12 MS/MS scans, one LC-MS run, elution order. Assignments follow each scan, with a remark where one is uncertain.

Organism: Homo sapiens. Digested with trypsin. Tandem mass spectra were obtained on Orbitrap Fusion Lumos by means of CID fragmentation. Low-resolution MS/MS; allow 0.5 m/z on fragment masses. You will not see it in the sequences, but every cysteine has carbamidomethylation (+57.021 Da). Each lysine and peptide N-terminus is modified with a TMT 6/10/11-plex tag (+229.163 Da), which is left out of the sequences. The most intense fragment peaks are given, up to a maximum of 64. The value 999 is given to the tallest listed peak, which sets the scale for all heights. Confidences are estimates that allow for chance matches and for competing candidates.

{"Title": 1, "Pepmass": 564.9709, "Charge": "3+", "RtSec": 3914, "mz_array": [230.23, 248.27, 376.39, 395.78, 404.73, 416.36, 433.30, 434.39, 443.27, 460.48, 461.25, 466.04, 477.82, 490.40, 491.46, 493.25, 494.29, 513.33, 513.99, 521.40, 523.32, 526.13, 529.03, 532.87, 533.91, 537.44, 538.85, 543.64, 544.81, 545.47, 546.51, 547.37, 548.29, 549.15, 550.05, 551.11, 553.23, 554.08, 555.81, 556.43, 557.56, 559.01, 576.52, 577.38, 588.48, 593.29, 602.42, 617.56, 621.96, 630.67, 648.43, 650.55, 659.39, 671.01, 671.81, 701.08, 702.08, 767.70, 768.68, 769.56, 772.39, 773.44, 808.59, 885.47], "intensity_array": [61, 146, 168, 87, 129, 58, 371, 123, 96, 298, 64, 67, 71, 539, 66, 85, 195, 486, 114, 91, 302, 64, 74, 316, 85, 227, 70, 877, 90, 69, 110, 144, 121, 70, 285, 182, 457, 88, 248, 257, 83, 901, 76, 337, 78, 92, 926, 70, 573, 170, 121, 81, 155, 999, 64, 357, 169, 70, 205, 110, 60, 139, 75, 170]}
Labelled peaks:
y1: 376.39
y2: 433.30
y3: 490.40
y4: 577.38
y5: 648.43
y6^2: 404.73
b3: 513.33
b6: 772.39
b7: 885.47
b7^2: 443.27
b8^2: 523.32
b10^2: 602.42
b12^2: 659.39
b10-18^2: 593.29
b11-18^2: 621.96
b12-18^2: 650.55
y2 13C: 434.39
y3 13C: 491.46
Suggested sequence: VSPDGSLCASGGK
Probability correct: 99%
Formula: C65[13C]8H123N17[15N]2O24S; Error: -0.6 ppm; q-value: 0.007; From protein: Small ribosomal subunit protein RACK1 (RACK1, P63244); Species: Homo sapiens; Precursor neutral mass: 1691.891 Da; Residues whose order the peaks leave open: V1-P3, D4-S6

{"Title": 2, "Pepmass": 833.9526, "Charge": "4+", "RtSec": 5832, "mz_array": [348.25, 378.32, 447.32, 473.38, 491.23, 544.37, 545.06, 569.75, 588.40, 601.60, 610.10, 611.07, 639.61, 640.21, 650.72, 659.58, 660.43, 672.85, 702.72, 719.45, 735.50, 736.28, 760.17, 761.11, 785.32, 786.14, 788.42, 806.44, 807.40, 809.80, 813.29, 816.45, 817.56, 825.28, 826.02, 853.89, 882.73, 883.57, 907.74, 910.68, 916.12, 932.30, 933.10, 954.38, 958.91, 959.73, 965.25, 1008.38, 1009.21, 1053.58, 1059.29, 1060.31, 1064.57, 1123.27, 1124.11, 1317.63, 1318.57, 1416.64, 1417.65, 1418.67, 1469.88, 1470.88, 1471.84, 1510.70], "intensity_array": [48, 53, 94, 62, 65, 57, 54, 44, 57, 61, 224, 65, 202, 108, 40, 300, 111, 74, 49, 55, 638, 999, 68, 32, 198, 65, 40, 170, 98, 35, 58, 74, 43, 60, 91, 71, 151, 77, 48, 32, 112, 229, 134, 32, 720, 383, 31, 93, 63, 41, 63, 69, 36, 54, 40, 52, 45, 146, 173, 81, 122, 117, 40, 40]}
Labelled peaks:
y9: 1469.88
y9^2: 735.50
y10^2: 785.32
y13^2: 958.91
y13^3: 639.61
y14^2: 1008.38
b3: 588.40
b4: 719.45
b5: 806.44
b9^2: 610.10
b10: 1317.63
b10^2: 659.58
b11: 1416.64
b14^2: 882.73
b15^2: 932.30
b5-18: 788.42
b5 13C: 807.40
b10 13C: 1318.57
y9 13C: 1470.88
Suggested sequence: ENDMSPSNNVVPIHVPPTTENKPK via the M+1 peak
Probability correct: 75%
Other candidates: ENDMSPSNN[+0.9840]VVPIHVPPTTENKPK (5%); none of these (20%)
Precursor neutral mass: 3331.781 Da (M+1 peak)

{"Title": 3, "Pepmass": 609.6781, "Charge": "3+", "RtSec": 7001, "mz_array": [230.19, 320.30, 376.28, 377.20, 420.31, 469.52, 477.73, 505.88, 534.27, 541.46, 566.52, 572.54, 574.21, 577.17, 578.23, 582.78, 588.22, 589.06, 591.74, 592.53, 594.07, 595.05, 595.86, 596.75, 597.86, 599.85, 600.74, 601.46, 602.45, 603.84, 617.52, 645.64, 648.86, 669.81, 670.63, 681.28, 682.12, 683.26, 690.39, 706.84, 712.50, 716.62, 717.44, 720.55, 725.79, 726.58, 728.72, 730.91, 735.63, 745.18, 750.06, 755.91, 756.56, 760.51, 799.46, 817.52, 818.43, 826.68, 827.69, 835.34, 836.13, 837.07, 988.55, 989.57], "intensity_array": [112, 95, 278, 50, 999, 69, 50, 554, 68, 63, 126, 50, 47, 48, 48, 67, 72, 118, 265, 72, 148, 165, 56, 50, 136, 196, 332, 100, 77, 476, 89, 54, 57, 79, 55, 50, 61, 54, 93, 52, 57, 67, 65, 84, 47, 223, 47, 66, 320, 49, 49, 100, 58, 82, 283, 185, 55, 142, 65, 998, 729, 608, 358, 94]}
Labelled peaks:
y1: 376.28
y3: 617.52
y5: 817.52
y6^2: 477.73
y7^2: 534.27
y10^2: 669.81
y11^2: 720.55
y12^2: 755.91
b6: 760.51
b8^2: 505.88
b9^2: 541.46
b12^2: 726.58
y5-18: 799.46
parent-18^3: 603.84
y1 13C: 377.20
y5 13C: 818.43
Suggested sequence: SATLASIDAELQK, carrying a sodium ion in place of a proton (+21.982 Da) at an undetermined site
Probability correct: 90%
From protein: Kinesin-1 heavy chain (KIF5B, P33176); Species: Homo sapiens; Precursor neutral mass: 1826.012 Da

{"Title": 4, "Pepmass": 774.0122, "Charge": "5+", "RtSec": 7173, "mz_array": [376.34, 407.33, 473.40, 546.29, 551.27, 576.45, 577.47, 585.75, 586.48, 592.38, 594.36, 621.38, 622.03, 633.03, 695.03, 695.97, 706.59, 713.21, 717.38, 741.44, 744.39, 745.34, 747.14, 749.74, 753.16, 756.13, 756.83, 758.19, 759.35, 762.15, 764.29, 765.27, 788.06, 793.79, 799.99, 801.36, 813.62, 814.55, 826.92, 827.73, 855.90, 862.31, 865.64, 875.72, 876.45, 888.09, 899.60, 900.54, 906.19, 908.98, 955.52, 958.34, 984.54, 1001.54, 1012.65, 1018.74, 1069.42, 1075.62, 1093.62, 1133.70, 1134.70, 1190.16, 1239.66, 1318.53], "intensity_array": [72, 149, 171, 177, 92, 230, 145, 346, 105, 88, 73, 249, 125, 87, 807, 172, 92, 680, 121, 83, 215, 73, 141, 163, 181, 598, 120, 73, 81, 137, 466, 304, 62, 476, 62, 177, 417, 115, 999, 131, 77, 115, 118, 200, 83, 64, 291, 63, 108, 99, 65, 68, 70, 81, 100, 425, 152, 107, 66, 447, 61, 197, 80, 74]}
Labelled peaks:
y1: 376.34
y5: 813.62
y5^2: 407.33
y6^2: 585.75
y7^2: 621.38
y8^2: 695.03
y11^2: 865.64
y16^3: 758.19
b9^2: 741.44
b13^2: 955.52
b14^2: 1012.65
b15^2: 1069.42
b16^2: 1133.70
b17^2: 1190.16
b18^2: 1239.66
b21^3: 1018.74
y5 13C: 814.55
Suggested sequence: AM[+15.9949]EEMN[+0.9840]GKDLEGENIEIVFAKPPDQK
Probability correct: 75%
Other candidates: AMEEM[+15.9949]N[+0.9840]GKDLEGENIEIVFAKPPDQK (15%)
From protein: Heterogeneous nuclear ribonucleoprotein Q (SYNCRIP, O60506); Species: Homo sapiens; Precursor neutral mass: 3865.025 Da

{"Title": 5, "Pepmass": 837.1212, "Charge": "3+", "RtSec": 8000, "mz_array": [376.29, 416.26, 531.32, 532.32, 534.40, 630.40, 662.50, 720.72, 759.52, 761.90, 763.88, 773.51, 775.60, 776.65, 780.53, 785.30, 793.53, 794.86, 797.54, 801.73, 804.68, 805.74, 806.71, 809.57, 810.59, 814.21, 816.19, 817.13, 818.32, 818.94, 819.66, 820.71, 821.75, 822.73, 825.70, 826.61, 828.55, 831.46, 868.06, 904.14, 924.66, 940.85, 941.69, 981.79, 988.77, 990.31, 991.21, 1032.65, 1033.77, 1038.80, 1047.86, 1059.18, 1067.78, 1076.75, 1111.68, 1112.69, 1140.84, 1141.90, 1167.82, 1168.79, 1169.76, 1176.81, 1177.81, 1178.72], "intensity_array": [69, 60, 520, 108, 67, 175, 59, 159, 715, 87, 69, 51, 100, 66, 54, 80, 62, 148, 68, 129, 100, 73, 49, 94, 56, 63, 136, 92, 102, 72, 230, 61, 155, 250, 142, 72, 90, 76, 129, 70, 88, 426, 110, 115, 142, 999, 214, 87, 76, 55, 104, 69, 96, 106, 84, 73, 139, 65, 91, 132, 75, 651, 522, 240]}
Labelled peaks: no assignments
Suggested sequence: unassigned
Precursor neutral mass: 2508.342 Da

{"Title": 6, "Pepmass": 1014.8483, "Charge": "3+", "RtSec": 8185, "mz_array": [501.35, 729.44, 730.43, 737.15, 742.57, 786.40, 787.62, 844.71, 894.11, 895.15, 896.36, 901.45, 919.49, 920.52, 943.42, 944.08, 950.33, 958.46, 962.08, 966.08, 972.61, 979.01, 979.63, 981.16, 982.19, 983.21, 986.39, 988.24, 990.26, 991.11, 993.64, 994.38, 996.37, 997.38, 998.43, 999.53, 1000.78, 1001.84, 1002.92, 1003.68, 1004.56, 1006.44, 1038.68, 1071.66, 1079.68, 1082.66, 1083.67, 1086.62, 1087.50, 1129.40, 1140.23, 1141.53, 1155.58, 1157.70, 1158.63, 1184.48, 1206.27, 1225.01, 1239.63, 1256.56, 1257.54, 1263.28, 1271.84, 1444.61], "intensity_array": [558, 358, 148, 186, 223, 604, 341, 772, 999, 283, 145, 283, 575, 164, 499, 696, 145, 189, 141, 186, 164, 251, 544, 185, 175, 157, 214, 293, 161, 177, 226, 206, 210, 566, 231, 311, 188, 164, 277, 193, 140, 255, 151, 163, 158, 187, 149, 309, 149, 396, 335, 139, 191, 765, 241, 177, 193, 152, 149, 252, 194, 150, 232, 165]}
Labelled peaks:
y4: 501.35
y6: 729.44
y7: 786.40
y8: 901.45
y10: 1086.62
y12: 1256.56
b7: 919.49
b14^2: 844.71
b15^2: 894.11
b16^2: 943.42
b17^2: 979.01
b19^2: 1071.66
b20^2: 1129.40
b22^2: 1206.27
b23^2: 1271.84
y12-17: 1239.63
b8-17: 999.53
b21^2 or y11: 1157.70
b7 13C: 920.52
y10 13C: 1087.50
y12 13C: 1257.54
Suggested sequence: N[+0.9840]MITGTAPLDGCILVVAANDGPMPQTR
Probability correct: 80%
Other candidates: none of these (20%)
Precursor neutral mass: 3041.523 Da

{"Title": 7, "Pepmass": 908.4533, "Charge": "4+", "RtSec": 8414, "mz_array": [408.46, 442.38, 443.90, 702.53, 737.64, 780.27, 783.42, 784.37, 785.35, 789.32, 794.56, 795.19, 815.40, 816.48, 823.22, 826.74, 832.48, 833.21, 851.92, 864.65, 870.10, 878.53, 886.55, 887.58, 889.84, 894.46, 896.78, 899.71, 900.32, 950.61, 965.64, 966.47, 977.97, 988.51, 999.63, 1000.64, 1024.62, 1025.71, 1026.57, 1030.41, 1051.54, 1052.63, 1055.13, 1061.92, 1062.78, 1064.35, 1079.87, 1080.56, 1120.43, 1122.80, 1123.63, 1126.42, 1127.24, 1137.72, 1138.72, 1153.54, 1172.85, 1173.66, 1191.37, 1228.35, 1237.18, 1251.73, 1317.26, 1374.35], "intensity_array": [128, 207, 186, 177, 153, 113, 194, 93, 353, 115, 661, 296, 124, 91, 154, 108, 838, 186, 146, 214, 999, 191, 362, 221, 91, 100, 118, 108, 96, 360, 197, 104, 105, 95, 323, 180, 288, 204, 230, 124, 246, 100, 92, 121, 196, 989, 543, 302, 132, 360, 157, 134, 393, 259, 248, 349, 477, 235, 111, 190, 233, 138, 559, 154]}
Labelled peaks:
y4: 442.38
y7: 783.42
y9: 1024.62
y10: 1137.72
y15^2: 851.92
y19^2: 1079.87
y20^2: 1172.85
b5: 702.53
b6: 815.40
b7: 886.55
b8: 999.63
b15^2: 965.64
b18^2: 1122.80
b19^2: 1191.37
y8-17: 894.46
y7 13C: 784.37
b7 13C: 887.58
b8 13C: 1000.64
y9 13C: 1025.71
Suggested sequence: ETGANLAICQWGFDDEANHLLLQNNLPAVR and a sodium ion in place of a proton (+21.982 Da), position not fixed by the fragments
Probability correct: 40%
Other candidates: none of these (60%)
Precursor neutral mass: 3629.784 Da

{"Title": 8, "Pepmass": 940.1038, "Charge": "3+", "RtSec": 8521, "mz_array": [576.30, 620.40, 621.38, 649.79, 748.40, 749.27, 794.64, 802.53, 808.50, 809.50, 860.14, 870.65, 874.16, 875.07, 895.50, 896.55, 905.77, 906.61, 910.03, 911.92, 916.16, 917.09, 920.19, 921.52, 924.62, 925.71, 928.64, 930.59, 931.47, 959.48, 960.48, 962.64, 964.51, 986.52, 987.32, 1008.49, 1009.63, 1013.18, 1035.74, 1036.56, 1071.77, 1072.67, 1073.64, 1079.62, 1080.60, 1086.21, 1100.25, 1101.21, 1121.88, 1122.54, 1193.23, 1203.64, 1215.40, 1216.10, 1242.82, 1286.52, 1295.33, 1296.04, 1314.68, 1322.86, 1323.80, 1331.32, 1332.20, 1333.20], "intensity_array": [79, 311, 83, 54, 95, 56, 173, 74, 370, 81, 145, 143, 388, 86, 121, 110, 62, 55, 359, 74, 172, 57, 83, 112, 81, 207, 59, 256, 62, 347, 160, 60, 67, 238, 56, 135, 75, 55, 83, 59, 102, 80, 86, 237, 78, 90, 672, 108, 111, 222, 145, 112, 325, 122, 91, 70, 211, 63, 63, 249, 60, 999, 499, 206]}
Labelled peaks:
y4: 620.40
y7: 959.48
y9: 1203.64
y13^2: 870.65
y15^2: 962.64
y17^2: 1071.77
y20^2: 1215.40
b3: 576.30
b5: 748.40
b6: 895.50
b7: 1008.49
b8: 1079.62
b12^2: 808.50
b13^2: 874.16
b14^2: 930.59
b16^2: 1035.74
b17^2: 1100.25
b18^2: 1193.23
b19^2: 1242.82
b20^2: 1322.86
b14-18^2: 921.52
y4 13C: 621.38
y7 13C: 960.48
b7 13C: 1009.63
b8 13C: 1080.60
Suggested sequence: CGETAFIAPQCEMIPIEWVCR, carrying a sodium ion in place of a proton (+21.982 Da) at an undetermined site
Probability correct: 90%
From protein: Bifunctional phosphoribosylaminoimidazole carboxylase/phosphoribosylaminoimidazole succinocarboxamide synthetase (PAICS, P22234); Species: Homo sapiens; Precursor neutral mass: 2817.290 Da

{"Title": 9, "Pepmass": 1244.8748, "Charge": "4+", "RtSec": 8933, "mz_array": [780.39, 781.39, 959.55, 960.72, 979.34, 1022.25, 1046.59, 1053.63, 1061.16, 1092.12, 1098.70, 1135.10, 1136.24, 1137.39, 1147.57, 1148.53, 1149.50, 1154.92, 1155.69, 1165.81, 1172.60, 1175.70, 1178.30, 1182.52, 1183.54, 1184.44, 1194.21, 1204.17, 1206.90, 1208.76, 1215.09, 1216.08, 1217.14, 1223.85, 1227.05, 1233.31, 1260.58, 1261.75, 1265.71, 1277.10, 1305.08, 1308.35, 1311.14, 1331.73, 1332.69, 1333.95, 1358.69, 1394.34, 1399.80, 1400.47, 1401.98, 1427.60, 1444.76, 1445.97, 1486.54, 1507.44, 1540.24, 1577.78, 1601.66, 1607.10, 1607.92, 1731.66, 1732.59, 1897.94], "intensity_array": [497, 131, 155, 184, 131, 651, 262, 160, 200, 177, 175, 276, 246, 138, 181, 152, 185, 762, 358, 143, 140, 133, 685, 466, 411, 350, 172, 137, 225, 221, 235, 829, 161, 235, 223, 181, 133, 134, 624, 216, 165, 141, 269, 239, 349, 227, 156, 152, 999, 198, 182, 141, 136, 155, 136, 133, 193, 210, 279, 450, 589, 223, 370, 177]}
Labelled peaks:
y8: 959.55
y9: 1046.59
y10: 1147.57
y11: 1260.58
y12: 1331.73
y13: 1444.76
y19^2: 1216.08
y20^2: 1394.34
y22^3: 1022.25
y26^2: 1731.66
y26^3: 1154.92
y30^3: 1308.35
b5: 780.39
b7: 1053.63
b8: 1182.52
b20^2: 1401.98
b30^3: 1358.69
b5 13C: 781.39
y10 13C: 1148.53
b8 13C: 1183.54
Suggested sequence: SQGYDWSEPFSPGEDEFKCPIKEEIALTSGEWEVLAR via the M+2 peak
Probability correct: 90%
Formula: C216[13C]12H340N49[15N]3O70S; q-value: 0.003; From protein: Dipeptidyl peptidase 9 (DPP9, Q86TI2); Species: Homo sapiens; Precursor neutral mass: 4975.470 Da (M+2 peak); Residues whose order the peaks leave open: S1-D5, W6-S7, P9-S11, P12-D15, E16-F17, C19-P20, I21-E24, E31-R37

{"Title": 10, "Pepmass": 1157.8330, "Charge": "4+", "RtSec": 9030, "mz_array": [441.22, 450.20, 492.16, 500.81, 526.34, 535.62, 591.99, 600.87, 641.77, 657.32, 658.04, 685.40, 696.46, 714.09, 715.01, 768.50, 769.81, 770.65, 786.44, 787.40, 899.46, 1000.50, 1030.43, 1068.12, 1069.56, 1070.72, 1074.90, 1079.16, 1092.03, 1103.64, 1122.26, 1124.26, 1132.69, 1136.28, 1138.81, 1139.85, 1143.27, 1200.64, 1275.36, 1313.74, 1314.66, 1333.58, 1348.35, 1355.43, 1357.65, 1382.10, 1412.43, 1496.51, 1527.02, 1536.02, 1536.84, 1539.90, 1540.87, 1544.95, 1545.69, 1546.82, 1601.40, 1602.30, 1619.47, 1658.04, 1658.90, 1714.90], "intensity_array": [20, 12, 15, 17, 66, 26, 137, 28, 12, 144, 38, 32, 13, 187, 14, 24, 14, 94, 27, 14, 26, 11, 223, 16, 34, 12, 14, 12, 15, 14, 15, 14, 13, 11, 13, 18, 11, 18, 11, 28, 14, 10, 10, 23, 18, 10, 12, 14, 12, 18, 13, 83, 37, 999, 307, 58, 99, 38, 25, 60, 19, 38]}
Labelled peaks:
y7^2: 526.34
y24^2: 1544.95
y24^3: 1030.43
y25^2: 1601.40
y26^2: 1658.04
b4: 685.40
b5: 786.44
b6: 899.46
b9^2: 600.87
b10: 1313.74
b11^2: 714.09
b12: 1539.90
b12^2: 770.65
b26^2: 1619.47
b5-18: 768.50
b8-18: 1069.56
b9-18^2: 591.99
b25-18^2: 1545.69
a4: 657.32
b5 13C: 787.40
b8-18 13C: 1070.72
b10 13C: 1314.66
b12 13C: 1540.87
Suggested sequence: DPQDTITSLILLPPDILDNREDDCEEPIEDMQLTSK via the M+1 peak
Probability correct: 90%
Formula: C192[13C]8H326N46[15N]2O72S2; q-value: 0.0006; From protein: Dual E2 ubiquitin-conjugating enzyme/E3 ubiquitin-protein ligase BIRC6 (BIRC6, Q9NR09); Species: Homo sapiens; Precursor neutral mass: 4627.303 Da (M+1 peak); Residues whose order the peaks leave open: D1-D4, T7-L9, P13-E26, P27-E29, D30-K36

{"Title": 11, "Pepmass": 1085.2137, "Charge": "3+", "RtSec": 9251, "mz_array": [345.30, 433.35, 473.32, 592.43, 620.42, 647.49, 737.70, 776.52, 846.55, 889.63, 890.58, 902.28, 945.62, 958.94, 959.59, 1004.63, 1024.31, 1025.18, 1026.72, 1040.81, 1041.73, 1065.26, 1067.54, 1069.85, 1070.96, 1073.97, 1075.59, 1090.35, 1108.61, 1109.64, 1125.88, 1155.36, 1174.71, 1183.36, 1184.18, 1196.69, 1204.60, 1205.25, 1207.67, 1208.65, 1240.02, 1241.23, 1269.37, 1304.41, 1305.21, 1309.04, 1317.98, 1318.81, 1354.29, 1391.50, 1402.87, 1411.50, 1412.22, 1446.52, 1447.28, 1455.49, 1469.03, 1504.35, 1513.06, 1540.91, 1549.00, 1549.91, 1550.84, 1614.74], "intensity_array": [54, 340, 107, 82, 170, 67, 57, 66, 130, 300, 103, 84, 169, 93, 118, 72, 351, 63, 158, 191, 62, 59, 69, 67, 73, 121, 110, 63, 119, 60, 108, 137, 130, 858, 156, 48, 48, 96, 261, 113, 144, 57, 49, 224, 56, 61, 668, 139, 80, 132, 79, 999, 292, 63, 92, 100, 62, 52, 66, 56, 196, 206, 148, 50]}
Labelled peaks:
y2: 433.35
y4: 647.49
y5: 776.52
y6: 889.63
y7: 1004.63
y8: 1075.59
y9: 1174.71
y16^2: 1024.31
y17^2: 1073.97
y18^2: 1155.36
y19^2: 1204.60
y20^2: 1269.37
y21^2: 1317.98
y22^2: 1391.50
y23^2: 1455.49
b1: 345.30
b2: 473.32
b3: 620.42
b5: 846.55
b6: 945.62
b7: 1108.61
b8: 1207.67
b13^2: 902.28
b14^2: 958.94
b15^2: 1040.81
b16^2: 1090.35
b17^2: 1125.88
b18^2: 1183.36
b19^2: 1240.02
b20^2: 1304.41
b22^2: 1411.50
a3: 592.43
y6 13C: 890.58
b7 13C: 1109.64
b8 13C: 1208.65
Suggested sequence: DQFPEVYVPTVFENYVADIEVDGK with a sodium ion in place of a proton (+21.982 Da) (unlocalised)
Probability correct: 90%
From protein: Transforming protein RhoA (RHOA, P61586); Species: Homo sapiens; Precursor neutral mass: 3252.619 Da

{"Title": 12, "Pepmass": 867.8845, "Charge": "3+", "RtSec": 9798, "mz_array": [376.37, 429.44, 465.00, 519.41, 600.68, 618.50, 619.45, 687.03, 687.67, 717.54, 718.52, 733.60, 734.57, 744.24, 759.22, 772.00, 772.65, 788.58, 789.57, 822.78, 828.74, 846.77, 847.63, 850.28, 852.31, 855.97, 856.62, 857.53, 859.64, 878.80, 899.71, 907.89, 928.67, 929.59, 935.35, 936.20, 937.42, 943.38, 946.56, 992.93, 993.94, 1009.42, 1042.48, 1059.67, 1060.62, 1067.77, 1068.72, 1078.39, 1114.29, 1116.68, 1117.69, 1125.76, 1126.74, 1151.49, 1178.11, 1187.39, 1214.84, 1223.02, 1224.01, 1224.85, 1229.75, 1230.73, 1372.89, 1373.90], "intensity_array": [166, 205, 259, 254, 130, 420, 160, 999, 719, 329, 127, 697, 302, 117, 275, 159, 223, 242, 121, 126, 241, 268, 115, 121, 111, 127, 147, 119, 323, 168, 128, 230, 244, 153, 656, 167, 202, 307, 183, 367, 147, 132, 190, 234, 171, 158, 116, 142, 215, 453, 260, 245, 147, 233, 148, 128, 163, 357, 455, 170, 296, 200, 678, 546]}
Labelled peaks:
y1: 376.37
y5: 772.65
y6: 859.64
y9: 1372.89
y9^2: 687.03
y17^2: 1151.49
b8: 1116.68
b9: 1229.75
b11^2: 822.78
b8 13C: 1117.69
b9 13C: 1230.73
y9 13C: 1373.90
Suggested sequence: AGRIPEQILGKVSIAVIK, carrying a sodium ion in place of a proton (+21.982 Da) at an undetermined site
Probability correct: 25%
Other candidates: none of these (75%)
Precursor neutral mass: 2600.632 Da